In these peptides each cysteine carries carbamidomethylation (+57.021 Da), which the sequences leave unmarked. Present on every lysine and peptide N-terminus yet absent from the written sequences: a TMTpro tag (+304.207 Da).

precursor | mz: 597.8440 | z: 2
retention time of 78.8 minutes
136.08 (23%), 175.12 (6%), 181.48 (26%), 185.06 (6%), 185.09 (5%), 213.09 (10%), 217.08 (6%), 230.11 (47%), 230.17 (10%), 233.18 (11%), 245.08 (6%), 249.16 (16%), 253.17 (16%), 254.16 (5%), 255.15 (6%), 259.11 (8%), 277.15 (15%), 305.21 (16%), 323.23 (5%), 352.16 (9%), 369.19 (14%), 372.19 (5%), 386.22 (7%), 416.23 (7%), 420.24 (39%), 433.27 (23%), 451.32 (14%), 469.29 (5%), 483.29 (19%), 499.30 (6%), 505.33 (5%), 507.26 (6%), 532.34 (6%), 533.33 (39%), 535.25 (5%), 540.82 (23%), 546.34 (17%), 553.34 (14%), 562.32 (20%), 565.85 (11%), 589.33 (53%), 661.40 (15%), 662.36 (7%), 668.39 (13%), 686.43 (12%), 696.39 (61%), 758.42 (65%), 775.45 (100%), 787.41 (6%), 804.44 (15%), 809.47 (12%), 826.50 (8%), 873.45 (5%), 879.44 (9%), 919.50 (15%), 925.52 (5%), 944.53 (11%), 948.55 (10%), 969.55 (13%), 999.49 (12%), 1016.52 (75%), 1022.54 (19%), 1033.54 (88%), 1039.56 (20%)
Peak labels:
y2 +PN	230.11
y3 +R	386.22
y4 +I	499.30
y5 +Y	662.36
y6 +L	775.45
b1 +D	420.24
b2 +L	533.33
b3 +Y	696.39
b4 +I	809.47
b5^2 +R	483.29
y2-17	213.09
y3-17	369.19
y6-17	758.42
b5-17	948.55
a2	505.33
a3	668.39
parent-17^2	589.33
int LY-28	249.16
int RP	254.16
int LY	277.15
int LYIR	546.34
immonium Y	136.08
intact tag	305.21
Match: DLYIRPN
Confidence: 95%
Modifications: only the fixed ones
Molecular formula: C48[13C]7H88N12[15N]2O15
Share of listed intensity explained: 51%
Bonds covered: 5 of 6
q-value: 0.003

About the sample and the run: The study covers Homo sapiens and Mus musculus. Protease for the digest: trypsin. Note that the data were acquired on Orbitrap Eclipse with HCD fragmentation.